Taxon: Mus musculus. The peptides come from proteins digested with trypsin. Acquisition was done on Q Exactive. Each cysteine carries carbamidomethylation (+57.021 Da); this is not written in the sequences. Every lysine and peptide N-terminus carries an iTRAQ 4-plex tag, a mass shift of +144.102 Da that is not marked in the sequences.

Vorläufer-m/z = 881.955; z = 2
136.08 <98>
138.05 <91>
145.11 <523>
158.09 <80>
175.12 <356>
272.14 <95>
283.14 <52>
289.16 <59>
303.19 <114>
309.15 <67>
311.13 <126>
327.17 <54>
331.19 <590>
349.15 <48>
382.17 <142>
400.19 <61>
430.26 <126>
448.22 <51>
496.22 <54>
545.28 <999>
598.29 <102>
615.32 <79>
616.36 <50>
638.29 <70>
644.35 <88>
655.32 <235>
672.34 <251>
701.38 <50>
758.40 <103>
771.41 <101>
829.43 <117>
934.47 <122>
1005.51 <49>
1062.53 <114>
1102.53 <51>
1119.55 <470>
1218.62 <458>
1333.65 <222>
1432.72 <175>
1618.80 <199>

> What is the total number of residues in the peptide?
Number of residues: 15.

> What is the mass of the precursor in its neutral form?
1761.895 Da. Working: subtract the proton mass 1.00728 from the m/z, then multiply by 2.

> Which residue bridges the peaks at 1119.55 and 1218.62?
The interval measures 99.07 and matches valine (V), residue mass 99.07.

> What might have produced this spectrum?
WVDVGGAYVGPTQNR, secure

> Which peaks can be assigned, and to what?
175.12 y1 | 289.16 y2 | 615.32 y5 | 672.34 y6 | 771.41 y7 | 934.47 y8 | 1005.51 y9 | 1062.53 y10 | 1119.55 y11 | 1218.62 y12 | 1333.65 y13 | 1432.72 y14 | 331.19 b1 | 430.26 b2 | 545.28 b3 | 644.35 b4 | 701.38 b5 | 758.40 b6 | 829.43 b7 | 158.09 y1-17 | 272.14 y2-17 | 400.19 y3-17 | 598.29 y5-17 | 655.32 y6-17 | 1102.53 y11-17 | 303.19 a1 | 616.36 a4 | 309.15 PTQ-18 internal | 327.17 PTQ internal | 349.15 GGAY internal | 136.08 immonium Y | 145.11 tag ion

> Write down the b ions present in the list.
b1, b2, b3, b4, b5, b6 and b7.